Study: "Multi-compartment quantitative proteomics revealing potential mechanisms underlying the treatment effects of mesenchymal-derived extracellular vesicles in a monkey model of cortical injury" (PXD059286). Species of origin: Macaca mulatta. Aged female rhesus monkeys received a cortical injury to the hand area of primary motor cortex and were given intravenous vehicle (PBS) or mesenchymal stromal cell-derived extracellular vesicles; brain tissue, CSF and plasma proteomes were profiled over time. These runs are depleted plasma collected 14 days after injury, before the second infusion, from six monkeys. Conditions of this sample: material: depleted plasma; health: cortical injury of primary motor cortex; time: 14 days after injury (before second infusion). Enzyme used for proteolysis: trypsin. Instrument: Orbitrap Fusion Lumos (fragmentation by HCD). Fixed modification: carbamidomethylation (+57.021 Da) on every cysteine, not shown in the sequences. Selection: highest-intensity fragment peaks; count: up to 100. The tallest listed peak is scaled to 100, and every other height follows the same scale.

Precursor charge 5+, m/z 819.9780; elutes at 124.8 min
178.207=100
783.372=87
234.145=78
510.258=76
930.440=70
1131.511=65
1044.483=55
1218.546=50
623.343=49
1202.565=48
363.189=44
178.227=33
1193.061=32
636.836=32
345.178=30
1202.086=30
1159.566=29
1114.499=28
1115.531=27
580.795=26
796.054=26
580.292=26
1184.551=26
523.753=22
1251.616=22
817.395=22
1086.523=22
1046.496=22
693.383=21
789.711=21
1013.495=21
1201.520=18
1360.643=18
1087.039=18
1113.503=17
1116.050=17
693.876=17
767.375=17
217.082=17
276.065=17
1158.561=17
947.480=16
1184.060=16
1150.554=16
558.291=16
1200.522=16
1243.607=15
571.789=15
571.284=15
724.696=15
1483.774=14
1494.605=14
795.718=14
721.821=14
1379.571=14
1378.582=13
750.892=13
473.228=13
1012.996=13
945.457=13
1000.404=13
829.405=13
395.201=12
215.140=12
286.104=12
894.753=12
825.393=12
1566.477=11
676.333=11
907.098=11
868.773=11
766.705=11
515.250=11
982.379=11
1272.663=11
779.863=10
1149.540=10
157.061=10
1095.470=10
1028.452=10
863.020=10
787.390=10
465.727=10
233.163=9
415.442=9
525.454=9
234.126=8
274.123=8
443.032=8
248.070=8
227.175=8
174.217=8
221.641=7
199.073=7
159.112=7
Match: KDKADCVQTLLLDQQHMFGSSVTDCSSNFCLFESK, 99%
PTMs: only the fixed ones
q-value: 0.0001
Protein: Serotransferrin (TF, A0A5K1UJL3)
Position in protein: 610-644
Measured neutral mass: 4094.854 Da
Residues the ladder does not order: K1-D5, C6-V7, Q14-H16, G19-S20, T23-D24, S34-K35
Fragment ions: 199.073 -> TD-H2O internal; 215.140 -> TL internal; 217.082 -> TD internal; 227.175 -> LL internal; 234.145 -> y2; 248.070 -> CS internal; 274.123 -> CL internal; 276.065 -> DC internal; 345.178 -> y3-H2O; 363.189 -> y3; 465.727 -> y7 2+; 473.228 -> b8 2+; 510.258 -> y4; 523.753 -> b9 2+; 558.291 -> b5; 571.284 -> b10-H2O 2+; 571.789 -> b10-NH3 2+; 580.292 -> b10 2+; 580.795 -> b10 2+ isotope; 623.343 -> y5; 636.836 -> b11 2+; 693.383 -> b12 2+; 724.696 -> b18 3+; 750.892 -> b13 2+; 783.372 -> y6; 817.395 -> b7; 930.440 -> y7; 945.457 -> b8; 947.480 -> b16 2+; 1012.996 -> b17 2+; 1013.495 -> b17 2+ isotope; 1044.483 -> y8; 1046.496 -> b9; 1086.523 -> b18 2+; 1113.503 -> y9-H2O; 1114.499 -> y9-NH3; 1131.511 -> y9; 1158.561 -> b20 2+; 1159.566 -> b10; 1193.061 -> b21-H2O 2+; 1201.520 -> y10-NH3; 1202.086 -> b21 2+; 1218.546 -> y10; 1251.616 -> b22 2+; 1272.663 -> b11; 1378.582 -> y11